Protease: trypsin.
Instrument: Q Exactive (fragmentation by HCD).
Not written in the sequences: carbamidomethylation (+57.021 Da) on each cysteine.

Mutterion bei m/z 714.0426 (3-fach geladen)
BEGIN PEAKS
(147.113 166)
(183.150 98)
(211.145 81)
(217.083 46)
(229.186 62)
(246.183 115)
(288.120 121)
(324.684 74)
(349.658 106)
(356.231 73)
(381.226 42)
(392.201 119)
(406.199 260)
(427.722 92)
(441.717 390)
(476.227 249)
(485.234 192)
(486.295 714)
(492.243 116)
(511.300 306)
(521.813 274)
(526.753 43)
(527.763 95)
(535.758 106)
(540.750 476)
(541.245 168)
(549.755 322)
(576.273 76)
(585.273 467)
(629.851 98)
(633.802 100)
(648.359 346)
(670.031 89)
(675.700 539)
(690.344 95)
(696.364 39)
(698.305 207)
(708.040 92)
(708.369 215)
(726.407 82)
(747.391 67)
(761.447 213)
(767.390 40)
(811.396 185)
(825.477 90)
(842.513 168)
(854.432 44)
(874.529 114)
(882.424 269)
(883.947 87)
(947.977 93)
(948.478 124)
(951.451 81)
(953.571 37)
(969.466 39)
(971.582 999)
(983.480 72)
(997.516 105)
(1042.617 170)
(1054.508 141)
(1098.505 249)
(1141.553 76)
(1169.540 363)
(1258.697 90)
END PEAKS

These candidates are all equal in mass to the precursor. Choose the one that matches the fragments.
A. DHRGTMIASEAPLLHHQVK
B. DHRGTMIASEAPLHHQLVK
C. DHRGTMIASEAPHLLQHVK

Choice A (DHRGTMIASEAPLLHHQVK). Match counts for b and y ions: 31 for A, 27 for B and 25 for C.

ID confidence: very strong, 99%
Fragment assignments: y1 = 147.11, y2 = 246.18, y4 = 511.30, y5 = 648.36, y5²⁺ = 324.68, y6 = 761.45, y6²⁺ = 381.23, y7 = 874.53, y8 = 971.58, y8²⁺ = 486.30, y9 = 1042.62, y9²⁺ = 521.81, y11 = 1258.70, y11²⁺ = 629.85, y18³⁺ = 675.70, b6 = 698.31, b6²⁺ = 349.66, b7 = 811.40, b7²⁺ = 406.20, b8 = 882.42, b8²⁺ = 441.72, b9 = 969.47, b9²⁺ = 485.23, b10 = 1098.51, b10²⁺ = 549.76, b11 = 1169.54, b11²⁺ = 585.27, b12²⁺ = 633.80, b13²⁺ = 690.34, b16²⁺ = 883.95, b17²⁺ = 947.98, b18²⁺ = 997.52, y3-H2O = 356.23, b9-H2O = 951.45, b9-H2O²⁺ = 476.23, b10-H2O²⁺ = 540.75, b10-NH3²⁺ = 541.25, b11-H2O²⁺ = 576.27, a8 = 854.43, a11 = 1141.55, prec-H2O³⁺ = 708.04, prec-NH3³⁺ = 708.37, PL-CO internal = 183.15, PL internal = 211.15, SE internal = 217.08, ASE internal = 288.12, PLLHHQ internal = 726.41, b17²⁺ iso1 = 948.48